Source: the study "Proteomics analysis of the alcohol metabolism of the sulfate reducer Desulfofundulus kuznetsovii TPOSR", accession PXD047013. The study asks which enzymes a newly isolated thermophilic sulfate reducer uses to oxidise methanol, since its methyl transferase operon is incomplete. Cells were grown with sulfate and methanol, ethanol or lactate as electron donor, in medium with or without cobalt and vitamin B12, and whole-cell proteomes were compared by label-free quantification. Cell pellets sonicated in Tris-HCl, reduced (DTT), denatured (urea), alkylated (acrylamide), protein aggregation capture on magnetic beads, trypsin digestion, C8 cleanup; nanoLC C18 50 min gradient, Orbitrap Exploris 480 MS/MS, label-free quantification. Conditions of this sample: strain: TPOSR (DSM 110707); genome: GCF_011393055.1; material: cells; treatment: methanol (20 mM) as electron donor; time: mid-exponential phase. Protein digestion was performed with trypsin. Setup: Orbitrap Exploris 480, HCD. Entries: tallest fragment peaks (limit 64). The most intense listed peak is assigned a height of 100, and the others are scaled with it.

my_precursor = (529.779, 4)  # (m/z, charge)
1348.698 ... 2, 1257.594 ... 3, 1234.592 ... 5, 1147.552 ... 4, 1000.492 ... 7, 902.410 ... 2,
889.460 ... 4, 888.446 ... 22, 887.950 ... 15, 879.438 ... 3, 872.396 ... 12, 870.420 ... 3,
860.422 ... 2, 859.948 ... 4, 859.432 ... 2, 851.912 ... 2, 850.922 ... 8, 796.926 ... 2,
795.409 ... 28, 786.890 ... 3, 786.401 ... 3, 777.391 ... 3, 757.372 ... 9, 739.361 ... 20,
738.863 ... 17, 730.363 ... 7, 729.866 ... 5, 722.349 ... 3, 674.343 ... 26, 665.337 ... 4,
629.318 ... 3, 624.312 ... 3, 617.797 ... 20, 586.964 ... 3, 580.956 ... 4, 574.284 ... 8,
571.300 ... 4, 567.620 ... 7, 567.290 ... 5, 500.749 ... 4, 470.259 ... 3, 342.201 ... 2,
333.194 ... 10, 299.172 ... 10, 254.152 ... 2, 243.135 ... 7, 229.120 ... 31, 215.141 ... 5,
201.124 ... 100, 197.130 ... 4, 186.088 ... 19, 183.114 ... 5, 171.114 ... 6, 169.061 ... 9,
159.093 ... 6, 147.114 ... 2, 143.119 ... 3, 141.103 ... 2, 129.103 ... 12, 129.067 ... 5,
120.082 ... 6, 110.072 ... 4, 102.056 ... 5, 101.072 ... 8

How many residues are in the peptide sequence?
Its length is 18 residues.

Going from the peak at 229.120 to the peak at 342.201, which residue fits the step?
Observed difference: 113.081. Matching residue: leucine or isoleucine (L/I). Residue mass: 113.084.

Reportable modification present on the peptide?
Negative.

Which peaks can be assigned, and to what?
mz,ion
201.124,a2
229.120,b2
795.409,y13^2
674.343,y11^2
888.446,y15^2 M+1
617.797,y10^2
739.361,y6-18
186.088,int GQ
738.863,y12^2
887.950,y15^2
872.396,y7
129.103,y1-18
299.172,int LGQ
333.194,y2
757.372,y6
101.072,imm Q
574.284,y9^2
850.922,y14-17^2
1000.492,y8
243.135,int LE
730.363,y12-18^2 M+1
159.093,imm W
171.114,int LG
120.082,imm F
102.056,imm E
729.866,y12-18^2
1234.592,y10
215.141,int LE-28
500.749,y8^2
571.300,y4
1147.552,y9
110.072,imm H
665.337,y11-18^2
786.401,y13-18^2
786.890,y13-17^2
879.438,y15-17^2
470.259,y3
143.119,int LG-28
147.114,y1
859.432,y14^2
342.201,b3

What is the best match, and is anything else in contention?
DLLGQLELSFKDGETHWK
Confidence in the match: 99%

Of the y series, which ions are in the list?
y1, y2, y3, y4, y6, y7, y8, y9, y10, y11, y12, y13, y14 and y15.

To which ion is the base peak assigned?
m/z 201.124 is assigned as a2, that is, the first 2 residues (DL), charge 1+, minus CO.

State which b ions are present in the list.
b2 and b3.

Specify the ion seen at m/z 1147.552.
m/z 1147.552 is assigned as y9, that is, the last 9 residues (FKDGETHWK), charge 1+.